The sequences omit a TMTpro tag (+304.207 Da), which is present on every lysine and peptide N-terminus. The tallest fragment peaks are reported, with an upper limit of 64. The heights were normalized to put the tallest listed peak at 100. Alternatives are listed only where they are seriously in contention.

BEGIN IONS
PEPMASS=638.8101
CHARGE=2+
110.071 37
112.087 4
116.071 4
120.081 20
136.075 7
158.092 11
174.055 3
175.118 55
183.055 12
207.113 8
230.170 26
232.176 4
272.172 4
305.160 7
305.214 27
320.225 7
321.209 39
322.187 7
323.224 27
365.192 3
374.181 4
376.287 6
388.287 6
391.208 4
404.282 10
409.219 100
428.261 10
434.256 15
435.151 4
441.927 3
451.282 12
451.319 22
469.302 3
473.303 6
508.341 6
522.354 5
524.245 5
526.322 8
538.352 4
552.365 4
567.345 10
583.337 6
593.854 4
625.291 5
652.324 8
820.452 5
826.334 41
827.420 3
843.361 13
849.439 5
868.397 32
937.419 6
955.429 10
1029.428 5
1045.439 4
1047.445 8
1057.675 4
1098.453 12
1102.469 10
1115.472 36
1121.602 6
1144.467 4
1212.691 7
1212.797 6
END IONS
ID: EW[Dioxidation]TDSFR
Certainty: 90%
Competing matches: none close
Elemental formula: C50[13C]7H82N12[15N]2O19
Monoisotopic mass: 1275.6056 Da
Precursor error: +0.0 ppm
Share of listed intensity explained: 47%
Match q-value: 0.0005
Source protein: Serine/threonine-protein kinase TAO3 (Taok3, Q8BYC6)
Labelled peaks: 112.087 -> immonium R-NH3, 120.081 -> immonium F, 158.092 -> y1-NH3, 175.118 -> y1, 305.160 -> y2-NH3, 305.214 -> cleaved tag, 322.187 -> y2, 391.208 -> y3-H2O, 409.219 -> y3, 434.256 -> b1, 435.151 -> internal W[Dioxidation]TD, 524.245 -> y4, 625.291 -> y5, 652.324 -> b2, 826.334 -> y6-NH3, 843.361 -> y6, 868.397 -> b4, 937.419 -> b5-H2O, 955.429 -> b5

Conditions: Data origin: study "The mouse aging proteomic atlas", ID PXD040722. The sample was obtained from Mus musculus. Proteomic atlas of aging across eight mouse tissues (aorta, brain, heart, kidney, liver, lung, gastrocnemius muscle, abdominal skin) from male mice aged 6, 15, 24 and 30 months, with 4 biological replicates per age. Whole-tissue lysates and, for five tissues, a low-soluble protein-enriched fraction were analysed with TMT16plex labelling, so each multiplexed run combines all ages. Experimental condition: strain: C57BL/6J; genotype: wild type; mixed in run: ages 6, 15, 24 and 30 months. Proteolysis: trypsin. Spectra were acquired on Orbitrap Fusion Lumos.